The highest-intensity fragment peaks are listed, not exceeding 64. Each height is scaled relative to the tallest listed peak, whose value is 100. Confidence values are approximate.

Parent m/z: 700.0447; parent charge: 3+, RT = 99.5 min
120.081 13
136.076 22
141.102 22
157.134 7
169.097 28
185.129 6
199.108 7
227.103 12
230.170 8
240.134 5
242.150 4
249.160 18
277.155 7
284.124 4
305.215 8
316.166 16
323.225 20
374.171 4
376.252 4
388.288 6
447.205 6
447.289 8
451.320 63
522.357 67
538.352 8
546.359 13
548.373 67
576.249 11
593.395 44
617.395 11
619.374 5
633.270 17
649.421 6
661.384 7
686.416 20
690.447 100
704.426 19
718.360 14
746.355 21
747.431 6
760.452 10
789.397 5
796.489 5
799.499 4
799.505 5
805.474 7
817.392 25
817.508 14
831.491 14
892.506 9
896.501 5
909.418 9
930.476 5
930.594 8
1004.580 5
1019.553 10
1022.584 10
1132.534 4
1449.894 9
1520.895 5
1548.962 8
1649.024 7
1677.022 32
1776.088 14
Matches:
1. LYPAFMEGIALSDPAAK(tmtpro), probability 99%
Molecular formula: C91[13C]7H153N19[15N]2O27S; Calculated monoisotopic mass: 2097.1141 Da; Error: -0.9 ppm; Matched intensity: 45%; Bond coverage: 8 of 16; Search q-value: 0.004; Residues the ladder does not order: L1-Y2, P3-G8, I9-L11
Peak labels: [(690.447, "y4"), (522.357, "y2"), (451.320, "y1"), (593.395, "y3"), (136.076, "imm(Y)"), (249.160, "a2"), (633.270, "int. PAFMEG"), (316.166, "int. PAF"), (120.081, "imm(F)"), (576.249, "int. PAFME"), (909.418, "b8"), (892.506, "y6"), (305.215, "whole tag"), (277.155, "b2"), (805.474, "y5"), (447.205, "int. PAFM"), (240.134, "int. PAA"), (284.124, "int. DPA"), (242.150, "int. GIA")]

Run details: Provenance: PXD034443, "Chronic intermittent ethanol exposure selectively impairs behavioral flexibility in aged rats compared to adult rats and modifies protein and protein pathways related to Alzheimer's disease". The sample under study is from Rattus norvegicus. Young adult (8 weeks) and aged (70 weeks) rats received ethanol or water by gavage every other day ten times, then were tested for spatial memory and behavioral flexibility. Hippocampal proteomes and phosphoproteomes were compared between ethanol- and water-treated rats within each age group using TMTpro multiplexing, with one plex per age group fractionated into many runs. Proteins were cut into peptides with trypsin. Measurements were performed with Q Exactive HF as the instrument.